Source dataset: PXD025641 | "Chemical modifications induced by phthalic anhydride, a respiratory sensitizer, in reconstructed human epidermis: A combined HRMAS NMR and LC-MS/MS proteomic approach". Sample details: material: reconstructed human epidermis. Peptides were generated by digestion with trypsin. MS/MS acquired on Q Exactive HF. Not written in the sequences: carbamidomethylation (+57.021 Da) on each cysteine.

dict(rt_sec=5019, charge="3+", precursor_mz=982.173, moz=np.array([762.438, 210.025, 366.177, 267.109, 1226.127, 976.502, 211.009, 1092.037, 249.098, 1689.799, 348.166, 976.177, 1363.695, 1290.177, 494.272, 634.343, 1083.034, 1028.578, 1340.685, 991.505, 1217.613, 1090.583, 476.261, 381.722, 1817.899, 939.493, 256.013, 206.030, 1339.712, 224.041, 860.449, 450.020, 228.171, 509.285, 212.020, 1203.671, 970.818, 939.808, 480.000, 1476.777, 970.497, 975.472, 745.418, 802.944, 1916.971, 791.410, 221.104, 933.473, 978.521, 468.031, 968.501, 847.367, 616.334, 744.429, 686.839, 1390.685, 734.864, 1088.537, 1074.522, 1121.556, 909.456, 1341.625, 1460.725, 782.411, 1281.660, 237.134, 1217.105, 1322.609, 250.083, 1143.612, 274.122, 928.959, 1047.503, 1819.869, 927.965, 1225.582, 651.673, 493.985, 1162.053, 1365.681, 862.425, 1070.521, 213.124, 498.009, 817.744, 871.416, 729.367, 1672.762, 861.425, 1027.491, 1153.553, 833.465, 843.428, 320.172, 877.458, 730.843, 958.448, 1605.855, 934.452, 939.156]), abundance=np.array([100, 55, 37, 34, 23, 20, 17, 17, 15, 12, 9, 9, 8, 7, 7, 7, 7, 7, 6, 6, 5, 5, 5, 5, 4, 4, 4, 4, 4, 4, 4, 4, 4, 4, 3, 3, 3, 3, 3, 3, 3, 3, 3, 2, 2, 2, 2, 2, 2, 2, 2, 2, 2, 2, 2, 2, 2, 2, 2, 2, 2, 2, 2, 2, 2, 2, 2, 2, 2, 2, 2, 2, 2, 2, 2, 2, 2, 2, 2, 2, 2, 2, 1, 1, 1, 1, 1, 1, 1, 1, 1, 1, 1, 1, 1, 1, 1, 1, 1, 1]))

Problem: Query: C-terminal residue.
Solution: K, that is, lysine.

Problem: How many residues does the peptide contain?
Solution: The peptide has 24 residues.

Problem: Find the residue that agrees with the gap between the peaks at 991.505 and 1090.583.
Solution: Gap 99.078: valine (V), residue mass 99.068.

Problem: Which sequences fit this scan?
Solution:
#1 EHVKPLFNMEDKICLVNDPRPQHK: near certain, 99%

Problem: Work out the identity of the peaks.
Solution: 762.438 (y6), 366.177 (b3), 267.109 (b2), 1226.127 (y20²⁺), 976.502 (prec-NH3³⁺), 1092.037 (b18²⁺), 249.098 (b2-H2O), 348.166 (b3-H2O), 976.177 (prec-H2O³⁺), 1363.695 (y11), 1290.177 (y21²⁺), 494.272 (b4), 1083.034 (b18-H2O²⁺), 991.505 (y8), 1217.613 (y20-NH3²⁺), 1090.583 (y9), 476.261 (b4-H2O), 381.722 (y6²⁺), 939.493 (y23³⁺+i), 1339.712 (y22²⁺), 860.449 (y14²⁺), 228.171 (VK internal), 509.285 (y4), 1203.671 (y10), 1476.777 (y12), 745.418 (y6-NH3), 802.944 (y13²⁺), 791.410 (b13²⁺), 968.501 (b16-H2O²⁺), 616.334 (PRPQH internal), 1390.685 (b23-H2O²⁺), 734.864 (b12²⁺), 782.411 (b13-H2O²⁺), 1281.660 (y21-NH3²⁺), 237.134 (HV internal), 1217.105 (y20-H2O²⁺), 1322.609 (b11-H2O), 274.122 (IC internal), 1047.503 (y17²⁺), 927.965 (b15²⁺), 1225.582 (b10), 862.425 (b14-H2O²⁺), 871.416 (b14²⁺), 833.465 (b7-H2O), 877.458 (y7), 939.156 (y23³⁺)